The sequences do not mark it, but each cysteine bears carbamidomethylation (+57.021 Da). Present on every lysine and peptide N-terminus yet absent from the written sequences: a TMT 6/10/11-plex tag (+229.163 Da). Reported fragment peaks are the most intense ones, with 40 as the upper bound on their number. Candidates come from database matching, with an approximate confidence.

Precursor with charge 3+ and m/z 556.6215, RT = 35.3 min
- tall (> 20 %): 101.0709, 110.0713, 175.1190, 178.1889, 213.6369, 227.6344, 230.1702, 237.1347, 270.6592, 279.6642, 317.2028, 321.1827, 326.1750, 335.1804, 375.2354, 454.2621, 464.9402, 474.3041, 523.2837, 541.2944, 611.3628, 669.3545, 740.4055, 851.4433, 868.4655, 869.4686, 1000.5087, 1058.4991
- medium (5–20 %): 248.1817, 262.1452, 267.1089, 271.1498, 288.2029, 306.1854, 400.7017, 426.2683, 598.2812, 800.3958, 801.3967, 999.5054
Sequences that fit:
- SHSQMQEHVSLR [very high]
Formula: C66[13C]4H115N22[15N]O22S; Monoisotopic mass: 1666.8412 Da; Protein match: Collagen alpha-1(VI) chain (COL6A1, P12109); Residues: 666-677; Termini: one end was not made by the enzyme; Order taken from the database: none
Peak labels: y4 474.3041, immonium H 110.0713, b4-H2O++ 326.1750, y5 611.3628, b4++ 335.1804, y3 375.2354, y1 175.1190, b2 454.2621, b3 541.2944, y6 740.4055, b2++ 227.6344, b4 669.3545, b1 317.2028, immonium Q 101.0709, b3-H2O 523.2837, int HV 237.1347, intact tag 230.1702, y7 868.4655, y7-NH3 851.4433, b5++ 400.7017, y2 288.2029, int EH 267.1089, y8 999.5054, b3-H2O++ 262.1452, a2 426.2683, y5++ 306.1854, b5 iso1 801.3967, b5 800.3958, b3++ 271.1498

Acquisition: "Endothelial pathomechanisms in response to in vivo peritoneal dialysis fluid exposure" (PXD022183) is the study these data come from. The sample is from Homo sapiens. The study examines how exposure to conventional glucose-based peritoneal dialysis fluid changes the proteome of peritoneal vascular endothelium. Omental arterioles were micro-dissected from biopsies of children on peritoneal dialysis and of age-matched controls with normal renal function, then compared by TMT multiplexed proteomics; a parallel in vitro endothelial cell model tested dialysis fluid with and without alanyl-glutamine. Proteins were subjected to digestion with trypsin. Fragmentation: HCD; instrument: Q Exactive.